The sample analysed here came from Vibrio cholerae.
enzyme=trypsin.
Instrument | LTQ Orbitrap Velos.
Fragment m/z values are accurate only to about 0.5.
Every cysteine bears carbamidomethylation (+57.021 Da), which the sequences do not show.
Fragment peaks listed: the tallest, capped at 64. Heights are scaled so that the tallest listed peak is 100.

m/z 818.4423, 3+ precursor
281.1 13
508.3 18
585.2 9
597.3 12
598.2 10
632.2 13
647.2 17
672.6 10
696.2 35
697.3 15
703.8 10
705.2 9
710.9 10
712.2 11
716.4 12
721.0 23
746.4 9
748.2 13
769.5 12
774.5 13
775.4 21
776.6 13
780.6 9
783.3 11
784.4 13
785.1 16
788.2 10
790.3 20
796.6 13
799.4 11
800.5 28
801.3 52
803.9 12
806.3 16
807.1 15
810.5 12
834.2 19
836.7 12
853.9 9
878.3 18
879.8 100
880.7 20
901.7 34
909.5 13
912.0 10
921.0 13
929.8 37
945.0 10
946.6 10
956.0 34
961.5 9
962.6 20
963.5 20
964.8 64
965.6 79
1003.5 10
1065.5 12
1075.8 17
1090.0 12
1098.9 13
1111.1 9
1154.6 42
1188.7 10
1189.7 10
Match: [-17.0265]-QLDSVAVIVNSGVILQSDVDSALK, 0.90
Modifications: cyclisation to pyroglutamate on the N-terminus; Precursor mass error: -0.4 ppm; Bond coverage: 10 of 23; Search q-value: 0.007; Protein: Chaperone SurA (surA, Q9KUS0); Protein's organism: Vibrio cholerae; Order not fixed by the main ion series: Q1-V5, I8-N10, S11-V13, V19-L23
Marked peaks:
281.1 13 <none>
508.3 18 <b(5)-18>
585.2 9 <none>
597.3 12 <b(6)>
598.2 10 <none>
632.2 13 <y(6)>
647.2 17 <none>
672.6 10 <none>
696.2 35 <b(7)>
697.3 15 <b(7) iso1>
703.8 10 <none>
705.2 9 <none>
710.9 10 <none>
712.2 11 <none>
716.4 12 <y(14)^2>
721.0 23 <none>
746.4 9 <b(15)^2>
748.2 13 <none>
769.5 12 <none>
774.5 13 <none>
775.4 21 <none>
776.6 13 <none>
780.6 9 <none>
783.3 11 <none>
784.4 13 <none>
785.1 16 <none>
788.2 10 <none>
790.3 20 <none>
796.6 13 <none>
799.4 11 <none>
800.5 28 <none>
801.3 52 <b(16)-18^2>
803.9 12 <none>
806.3 16 <none>
807.1 15 <none>
810.5 12 <b(16)^2>
834.2 19 <y(8)>
836.7 12 <none>
853.9 9 <b(17)^2>
878.3 18 <none>
879.8 100 <y(17)^2>
880.7 20 <none>
901.7 34 <none>
909.5 13 <none>
912.0 10 <none>
921.0 13 <none>
929.8 37 <none>
945.0 10 <none>
946.6 10 <none>
956.0 34 <none>
961.5 9 <none>
962.6 20 <y(9)>
963.5 20 <none>
964.8 64 <y(19)^2>
965.6 79 <none>
1003.5 10 <none>
1065.5 12 <none>
1075.8 17 <none>
1090.0 12 <none>
1098.9 13 <none>
1111.1 9 <none>
1154.6 42 <b(23)^2>
1188.7 10 <y(11)>
1189.7 10 <none>